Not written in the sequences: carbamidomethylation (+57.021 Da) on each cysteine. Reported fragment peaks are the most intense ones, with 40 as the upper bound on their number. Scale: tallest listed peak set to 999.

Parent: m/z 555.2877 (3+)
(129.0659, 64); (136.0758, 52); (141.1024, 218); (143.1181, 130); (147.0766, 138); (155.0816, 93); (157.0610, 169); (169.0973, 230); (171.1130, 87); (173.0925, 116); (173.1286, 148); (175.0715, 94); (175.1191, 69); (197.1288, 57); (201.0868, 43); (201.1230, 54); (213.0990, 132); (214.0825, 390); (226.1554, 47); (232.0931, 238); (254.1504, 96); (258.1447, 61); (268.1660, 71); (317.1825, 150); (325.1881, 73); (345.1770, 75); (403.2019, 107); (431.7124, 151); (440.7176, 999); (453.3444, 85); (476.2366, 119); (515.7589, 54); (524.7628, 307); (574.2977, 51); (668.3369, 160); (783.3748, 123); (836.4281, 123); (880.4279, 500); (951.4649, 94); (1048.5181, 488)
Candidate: SSGLATVPAPGLERDHG [secure, 99%]
Modifications: none | Chemical formula: C70H114N22O25 | Calculated mass: 1662.8325 Da | Precursor error: +5.2 ppm | Explained intensity: 88% | Backbone bonds with an ion: 9 of 16 | From protein: Phakinin (BFSP2, Q13515) | Organism: Homo sapiens | Precursor neutral mass: 1662.841 Da | Order not fixed by the main ion series: A5-T6, G11-D15, H16-G17
Fragment assignments:
| m/z | ion |
|---|---|
| 440.7176 | y8++ |
| 880.4279 | y8 |
| 1048.5181 | y10 |
| 214.0825 | b3-H2O |
| 524.7628 | y10++ |
| 232.0931 | b3 |
| 169.0973 | internal PA |
| 141.1024 | internal PA-CO |
| 157.0610 | b2-H2O |
| 668.3369 | internal PGLERD |
| 431.7124 | y8-H2O++ |
| 317.1825 | a4 |
| 173.1286 | internal TV-CO |
| 147.0766 | a2 |
| 213.0990 | y2 |
| 143.1181 | internal GL-CO |
| 783.3748 | y7 |
| 476.2366 | y9++ |
| 173.0925 | internal AT |
| 175.0715 | b2 |
| 951.4649 | y9 |
| 155.0816 | internal PG |
| 171.1130 | internal GL |
| 345.1770 | b4 |
| 268.1660 | internal VPA |
| 258.1447 | internal SGL |
| 197.1288 | internal VP |
| 515.7589 | y10-H2O++ |
| 201.1230 | internal TV |
| 574.2977 | y11++ |

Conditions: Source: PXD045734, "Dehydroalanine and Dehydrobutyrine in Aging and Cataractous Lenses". Organism: Homo sapiens. Proteins were proteolysed with trypsin. Instrument and fragmentation method: Q Exactive, HCD.